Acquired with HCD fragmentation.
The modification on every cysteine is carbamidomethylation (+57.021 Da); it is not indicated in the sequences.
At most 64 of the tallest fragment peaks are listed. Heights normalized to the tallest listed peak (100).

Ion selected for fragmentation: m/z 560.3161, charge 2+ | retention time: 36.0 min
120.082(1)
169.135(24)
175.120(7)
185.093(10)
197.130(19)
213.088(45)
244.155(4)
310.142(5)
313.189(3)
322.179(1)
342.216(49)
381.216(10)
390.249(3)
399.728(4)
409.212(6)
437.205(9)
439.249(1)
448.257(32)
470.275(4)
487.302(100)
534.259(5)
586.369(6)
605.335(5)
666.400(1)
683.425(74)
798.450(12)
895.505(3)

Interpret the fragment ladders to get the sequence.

The precursor is at m/z 560.3161, its charge is 2+, and its neutral mass is 1118.618 Da.

y ions in order from the C-terminus, measured from water plus a proton (19.018):
y1 175.120: +156.102 = R
y3 390.249: +215.129 = possibly K + S (order not shown)
y4 487.302: +97.053 = P
y5 586.369: +99.067 = V
y6 683.425: +97.056 = P
y7 798.450: +115.025 = D
y8 895.505: +97.055 = P
Beyond the last y ion, up to the whole peptide (MH+): 224.12 = residues left unassigned

b series, N-terminal residue first, counted from a proton (1.007):
b? 322.179: +321.172 = residues left unassigned
b? 437.205: +115.026 = D
b? 534.259: +97.054 = P

From these steps alone: <224.12>PDPVP<215.129>R.

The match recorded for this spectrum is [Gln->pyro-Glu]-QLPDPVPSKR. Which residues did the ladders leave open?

The gap of 224.12 is [Gln->pyro-Glu]-QL, calculated 224.116.
The gap of 215.129 is SK, calculated 215.127.
Its calculated mass is 1118.608 Da, and the precursor gives 1118.618.

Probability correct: 99%
Fragment matches: 175.120 [y1]; 185.093 [int PS]; 197.130 [a2]; 213.088 [int PD]; 310.142 [int PDP]; 313.189 [int PSK]; 322.179 [b3]; 342.216 [y6++]; 381.216 [int PVPS]; 390.249 [y3]; 399.728 [y7++]; 409.212 [a4]; 437.205 [b4]; 439.249 [y8-H2O++]; 448.257 [y8++]; 470.275 [y4-NH3]; 487.302 [y4]; 534.259 [b5]; 586.369 [y5]; 666.400 [y6-NH3]; 683.425 [y6]; 798.450 [y7]; 895.505 [y8]